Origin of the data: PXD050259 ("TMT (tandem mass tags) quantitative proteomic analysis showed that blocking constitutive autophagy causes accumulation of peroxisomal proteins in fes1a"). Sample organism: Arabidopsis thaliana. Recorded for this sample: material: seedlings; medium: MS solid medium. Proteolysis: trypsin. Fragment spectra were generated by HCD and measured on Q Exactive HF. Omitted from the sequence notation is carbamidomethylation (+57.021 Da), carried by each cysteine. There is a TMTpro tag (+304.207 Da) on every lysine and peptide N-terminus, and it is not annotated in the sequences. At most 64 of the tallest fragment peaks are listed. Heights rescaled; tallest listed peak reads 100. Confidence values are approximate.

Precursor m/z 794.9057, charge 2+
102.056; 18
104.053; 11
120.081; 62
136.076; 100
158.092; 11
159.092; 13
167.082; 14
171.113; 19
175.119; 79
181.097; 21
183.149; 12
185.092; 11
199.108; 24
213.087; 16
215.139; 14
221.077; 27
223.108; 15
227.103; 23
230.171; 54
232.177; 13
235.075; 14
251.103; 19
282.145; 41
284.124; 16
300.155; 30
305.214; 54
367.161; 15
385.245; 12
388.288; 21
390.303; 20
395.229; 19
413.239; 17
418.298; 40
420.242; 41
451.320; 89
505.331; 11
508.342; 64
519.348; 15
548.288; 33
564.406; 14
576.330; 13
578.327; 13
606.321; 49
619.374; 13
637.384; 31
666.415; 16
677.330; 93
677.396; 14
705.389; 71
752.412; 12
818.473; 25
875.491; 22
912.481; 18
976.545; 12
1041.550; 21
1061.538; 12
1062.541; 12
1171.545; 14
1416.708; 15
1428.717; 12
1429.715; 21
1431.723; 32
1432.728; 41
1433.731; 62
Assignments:
102.06	immonium E
104.05	immonium M
120.08	immonium F
158.09	y1-NH3
175.12	y1
305.21	intact tag
390.30	a1
418.30	b1
519.35	b2
548.29	y4
666.42	b3
677.33	y5
912.48	b5
First choice: LTFMDELMER, probability 0.99
PTMs: only the fixed ones
Measured neutral mass: 1587.797 Da
Order taken from the database: M4-D5, L7-E9